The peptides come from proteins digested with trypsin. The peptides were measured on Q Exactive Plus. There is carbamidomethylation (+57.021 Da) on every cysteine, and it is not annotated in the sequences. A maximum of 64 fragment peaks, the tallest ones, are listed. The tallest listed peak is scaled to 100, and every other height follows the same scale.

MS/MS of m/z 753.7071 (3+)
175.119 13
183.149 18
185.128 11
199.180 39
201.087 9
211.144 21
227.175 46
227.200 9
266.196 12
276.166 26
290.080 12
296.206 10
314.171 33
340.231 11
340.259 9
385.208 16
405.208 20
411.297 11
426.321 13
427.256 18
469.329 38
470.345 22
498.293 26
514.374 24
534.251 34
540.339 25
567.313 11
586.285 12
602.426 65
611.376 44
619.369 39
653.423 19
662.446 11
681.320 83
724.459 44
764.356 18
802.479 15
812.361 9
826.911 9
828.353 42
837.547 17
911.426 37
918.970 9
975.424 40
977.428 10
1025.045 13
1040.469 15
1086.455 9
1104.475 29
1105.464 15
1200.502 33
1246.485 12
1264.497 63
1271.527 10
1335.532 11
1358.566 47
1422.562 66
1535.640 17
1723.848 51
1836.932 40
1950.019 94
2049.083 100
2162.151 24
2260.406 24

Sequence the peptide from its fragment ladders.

With m/z 753.7071 and charge 3+, the precursor has a neutral mass of 2258.099 Da.

y ions in order from the C-terminus, measured from water plus a proton (19.018):
y1 175.119: +156.101 = R
y2 276.166: +101.047 = T
y3 405.208: +129.042 = E
y4 534.251: +129.043 = E
y5 681.320: +147.069 = F
y6 828.353: +147.033 = M(+15.99)
y7 975.424: +147.071 = F
y8 1104.475: +129.051 = E
y9 1264.497: +160.022 = C(+57.02)
y10 1335.532: +71.035 = A
y11 1422.562: +87.030 = S
y12 1535.640: +113.078 = L/I
Going from the last y ion to the whole peptide (MH+): 723.47 = a gap, not read here

The b ions, taken from the N-terminus, build up from a proton (1.007):
b2 227.175: +226.168 = possibly L/I + L/I
b3 340.259: +113.084 = L/I
b4 411.297: +71.038 = A
b5 540.339: +129.042 = E
b6 653.423: +113.084 = L/I
b7 724.459: +71.036 = A
b8 837.547: +113.088 = L/I

The steps fix [226.168 Da]LAELALSACEFM[+15.9949]FEETR, where a mass stands for residues that they leave open. Mass does not tell L from I, so L stands for either.

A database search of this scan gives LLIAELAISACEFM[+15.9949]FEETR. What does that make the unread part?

LL accounts for the 226.168 gap (calc. 226.168).
Whole peptide: calculated 2258.096 Da, measured 2258.099.

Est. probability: 99%
Peaks accounted for:
175.119	y1
199.180	a2
227.175	b2
276.166	y2
314.171	internal IAE
340.259	b3
385.208	internal AELA
405.208	y3
411.297	b4
427.256	internal LIAE
534.251	y4
540.339	b5
653.423	b6
681.320	y5
724.459	b7
764.356	y6-CH4SO
828.353	y6
837.547	b8
911.426	y7-CH4SO
975.424	y7
1040.469	y8-CH4SO
1086.455	y8-H2O
1104.475	y8
1200.502	y9-CH4SO
1246.485	y9-H2O
1264.497	y9
1271.527	y10-CH4SO
1335.532	y10
1358.566	y11-CH4SO
1422.562	y11
1535.640	y12